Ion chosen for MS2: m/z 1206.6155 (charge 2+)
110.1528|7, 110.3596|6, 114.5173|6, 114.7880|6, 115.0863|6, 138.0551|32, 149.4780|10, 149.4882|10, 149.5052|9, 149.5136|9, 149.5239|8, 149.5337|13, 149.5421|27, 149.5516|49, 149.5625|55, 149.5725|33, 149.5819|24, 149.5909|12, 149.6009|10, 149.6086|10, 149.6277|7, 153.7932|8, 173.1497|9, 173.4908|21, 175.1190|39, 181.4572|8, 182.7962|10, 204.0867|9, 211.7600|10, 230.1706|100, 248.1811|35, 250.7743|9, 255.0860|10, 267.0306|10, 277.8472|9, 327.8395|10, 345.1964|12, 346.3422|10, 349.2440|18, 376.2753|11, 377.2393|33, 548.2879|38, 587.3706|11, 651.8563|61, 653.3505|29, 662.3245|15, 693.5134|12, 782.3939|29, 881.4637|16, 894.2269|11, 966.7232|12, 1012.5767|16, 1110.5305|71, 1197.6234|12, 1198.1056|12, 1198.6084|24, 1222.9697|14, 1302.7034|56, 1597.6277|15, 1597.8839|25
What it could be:
- (tmt)-FFEEVNDPAK(tmt)NDMLER | 90%
Modifications: a TMT 6/10/11-plex tag on the N-terminus and a TMT 6/10/11-plex tag on K10 | Elemental formula: C101[13C]8H168N24[15N]2O33S | Monoisotopic mass: 2411.2197 Da | Error: -1.3 ppm | Explained intensity: 44% | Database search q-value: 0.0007 | Protein: Very long-chain specific acyl-CoA dehydrogenase, mitochondrial (ACADVL, A0A0B8RTA8) | Protein's organism: Sus scrofa | Stretches of unproven order: F2-E3, N6-D7, P8-D12, M13-E15
Labelled peaks: {"175.12": "y1", "548.29": "y4", "1302.70": "y9", "651.86": "y9^2+", "377.24": "b1", "653.35": "b3", "782.39": "b4", "881.46": "b5", "1110.53": "b7", "349.24": "a1", "1197.62": "prec-18^2+", "1198.11": "prec-17^2+", "230.17": "tag ion", "1198.61": "prec-17^2+ iso1"}

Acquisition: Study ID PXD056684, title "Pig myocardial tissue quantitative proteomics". The origin of the sample is Sus scrofa domesticus. Experimental condition: strain: Large White; material: myocardial tissue. The digest was prepared with trypsin. How were the spectra acquired? On Orbitrap Fusion, using HCD.